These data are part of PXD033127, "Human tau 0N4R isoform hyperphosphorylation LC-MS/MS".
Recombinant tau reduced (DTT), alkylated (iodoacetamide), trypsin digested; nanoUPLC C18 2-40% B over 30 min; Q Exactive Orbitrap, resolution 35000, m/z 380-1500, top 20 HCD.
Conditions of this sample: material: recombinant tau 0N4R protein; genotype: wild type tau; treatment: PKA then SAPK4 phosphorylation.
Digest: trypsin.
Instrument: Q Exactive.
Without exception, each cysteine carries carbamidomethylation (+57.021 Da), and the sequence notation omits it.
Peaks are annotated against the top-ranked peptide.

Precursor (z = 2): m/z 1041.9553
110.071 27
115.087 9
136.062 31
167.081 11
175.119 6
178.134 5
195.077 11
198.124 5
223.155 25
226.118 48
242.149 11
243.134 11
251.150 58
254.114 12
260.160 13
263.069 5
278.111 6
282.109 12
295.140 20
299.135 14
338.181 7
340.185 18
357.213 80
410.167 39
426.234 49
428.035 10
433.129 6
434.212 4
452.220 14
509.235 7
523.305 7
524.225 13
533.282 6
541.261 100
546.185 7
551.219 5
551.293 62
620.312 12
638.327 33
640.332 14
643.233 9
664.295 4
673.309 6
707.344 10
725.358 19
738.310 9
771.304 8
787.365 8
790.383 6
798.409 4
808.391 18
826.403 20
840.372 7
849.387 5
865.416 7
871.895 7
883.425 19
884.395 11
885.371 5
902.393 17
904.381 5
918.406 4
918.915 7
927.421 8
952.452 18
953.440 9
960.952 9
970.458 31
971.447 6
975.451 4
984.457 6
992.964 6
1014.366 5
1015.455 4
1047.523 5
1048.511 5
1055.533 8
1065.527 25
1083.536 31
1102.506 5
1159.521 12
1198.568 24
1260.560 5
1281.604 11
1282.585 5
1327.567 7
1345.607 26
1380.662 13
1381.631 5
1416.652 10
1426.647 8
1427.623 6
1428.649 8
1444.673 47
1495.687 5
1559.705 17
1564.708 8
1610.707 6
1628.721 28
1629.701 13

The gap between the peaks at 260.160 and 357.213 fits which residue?
For a gap of 97.053, the match is proline (P), with residue mass 97.053.

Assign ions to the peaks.
260.160 y2 +QL, 357.213 y3 +P, 738.310 y6 +VDS(+79.97), 251.150 b2 +HL, 338.181 b3 +S, 452.220 b4 +N, 551.293 b5 +V, 638.327 b6 +S, 725.358 b7 +S, 826.403 b8 +T, 883.425 b9 +G, 970.458 b10 +S, 1083.536 b11 +I, 1198.568 b12 +D, 1345.607 b13 +M(+15.99), 673.309 b13++, 1444.673 b14 +V, 1559.705 b15 +D, 242.149 y2-H2O, 243.134 y2-NH3, 340.185 y3-NH3, 426.234 y4-H3PO4, 541.261 y5-H3PO4, 640.332 y6-H3PO4, 787.365 y7-H3PO4, 902.393 y8-H3PO4, 1102.506 y10-H3PO4, 1159.521 y11-H3PO4, 434.212 b4-H2O, 533.282 b5-H2O, 620.312 b6-H2O, 707.344 b7-H2O, 808.391 b8-H2O, 865.416 b9-H2O, 952.452 b10-H2O, 953.440 b10-NH3, 1065.527 b11-H2O, 1281.604 b13-CH4SO, 664.295 b13-H2O++, 1426.647 b14-H2O, 1628.721 b16-H3PO4, 927.421 b18-H3PO4++, 223.155 a2, 798.409 a8, 992.964 precursor-H3PO4++, 198.124 PQ-CO internal, 226.118 PQ internal, 263.069 DM(+15.99) internal, 110.071 immonium H

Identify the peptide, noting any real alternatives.
HLSNVSSTGSIDM(+15.99)VDS(+79.97)PQL 99%

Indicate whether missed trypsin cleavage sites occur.
There are none.